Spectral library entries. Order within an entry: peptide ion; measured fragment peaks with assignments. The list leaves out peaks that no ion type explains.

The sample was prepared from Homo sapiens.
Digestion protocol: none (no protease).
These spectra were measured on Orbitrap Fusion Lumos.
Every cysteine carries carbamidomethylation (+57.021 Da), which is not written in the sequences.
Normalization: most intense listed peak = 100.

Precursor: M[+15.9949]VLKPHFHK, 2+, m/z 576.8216
[1152.633, 100] = prec
[665.351, 20] = y5
[906.529, 19] = y7
[219.116, 9] = a2
[129.102, 8] = y1-H2O
[793.445, 7] = y6
[869.469, 7] = b7
[247.111, 7] = b2
[360.194, 6] = b3
[284.171, 5] = y2
[942.526, 4] = b8-CH4SO
[805.469, 3] = b7-CH4SO
[431.239, 3] = y3
[722.398, 2] = b6
[1005.601, 2] = y8
[841.471, 2] = a7
[110.071, 2] = imm H
[266.161, 2] = y2-H2O
[147.113, 2] = y1
[519.244, 1] = PHFH internal
P(correct): 99%